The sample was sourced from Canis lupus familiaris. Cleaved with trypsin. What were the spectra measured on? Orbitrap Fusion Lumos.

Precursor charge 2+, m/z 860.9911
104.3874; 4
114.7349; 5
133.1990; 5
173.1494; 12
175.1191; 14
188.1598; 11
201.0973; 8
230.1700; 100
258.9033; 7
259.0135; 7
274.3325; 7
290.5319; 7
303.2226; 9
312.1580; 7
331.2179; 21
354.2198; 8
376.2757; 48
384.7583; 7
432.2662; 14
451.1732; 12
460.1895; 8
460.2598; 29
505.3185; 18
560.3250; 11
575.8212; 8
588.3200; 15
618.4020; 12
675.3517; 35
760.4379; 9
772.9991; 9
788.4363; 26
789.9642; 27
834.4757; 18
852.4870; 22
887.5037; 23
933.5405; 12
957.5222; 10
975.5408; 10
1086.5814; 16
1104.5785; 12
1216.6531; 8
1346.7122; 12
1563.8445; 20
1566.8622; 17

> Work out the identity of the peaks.
- y1 +K[TMT6plex], 376.2757
- y2 +E, 505.3185
- y3 +L, 618.4020
- y5 +SE, 834.4757
- y6 +V, 933.5405
- b1 +[TMT6plex]-T, 331.2179
- b2 +E, 460.2598
- b3 +Q, 588.3200
- b4 +S, 675.3517
- b5 +L, 788.4363
- b6 +V, 887.5037
- b9 +SEL, 1216.6531
- a1, 303.2226
- a2, 432.2662
- a3, 560.3250
- a5, 760.4379
- whole tag, 230.1700

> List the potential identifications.
[TMT6plex]-TEQSLVSELEK[TMT6plex] (99%)